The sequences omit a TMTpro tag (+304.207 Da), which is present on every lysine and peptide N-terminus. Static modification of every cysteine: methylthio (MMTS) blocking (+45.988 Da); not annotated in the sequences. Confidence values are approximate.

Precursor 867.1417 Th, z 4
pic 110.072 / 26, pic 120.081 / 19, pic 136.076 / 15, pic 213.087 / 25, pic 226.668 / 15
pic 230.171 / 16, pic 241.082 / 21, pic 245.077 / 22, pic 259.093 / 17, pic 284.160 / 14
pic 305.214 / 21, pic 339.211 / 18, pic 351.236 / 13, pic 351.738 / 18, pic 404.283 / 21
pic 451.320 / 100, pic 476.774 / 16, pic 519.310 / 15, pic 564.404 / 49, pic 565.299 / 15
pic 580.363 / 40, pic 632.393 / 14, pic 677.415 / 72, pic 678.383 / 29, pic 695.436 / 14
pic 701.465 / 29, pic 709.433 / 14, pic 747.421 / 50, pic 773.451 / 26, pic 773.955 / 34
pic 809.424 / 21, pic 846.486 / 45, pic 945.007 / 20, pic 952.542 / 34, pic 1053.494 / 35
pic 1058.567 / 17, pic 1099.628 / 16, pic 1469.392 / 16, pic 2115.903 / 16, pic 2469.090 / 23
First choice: EMLMEDVGSEEEQEEEDEAPFQEK - highly likely, 90%
Precursor error: -7.0 ppm
Matched intensity: 32%
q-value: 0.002
Neutral mass: 3464.538 Da
Assignments:
| m/z | ion |
|---|---|
| 120.08 | immonium F |
| 305.21 | cleaved tag |
| 451.32 | y1 |
| 476.77 | y5²⁺ |
| 565.30 | b2 |
| 580.36 | y2 |
| 678.38 | b3 |
| 809.42 | b4 |
| 952.54 | y5 |
| 1053.49 | b6 |

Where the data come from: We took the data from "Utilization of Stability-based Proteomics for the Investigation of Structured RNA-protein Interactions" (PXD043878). Biological source: Homo sapiens. Sample details: strain: LNCaP; material: nuclear lysate. The protease here was trypsin. Peptides were fragmented with HCD and the spectra were recorded on Orbitrap Exploris 480.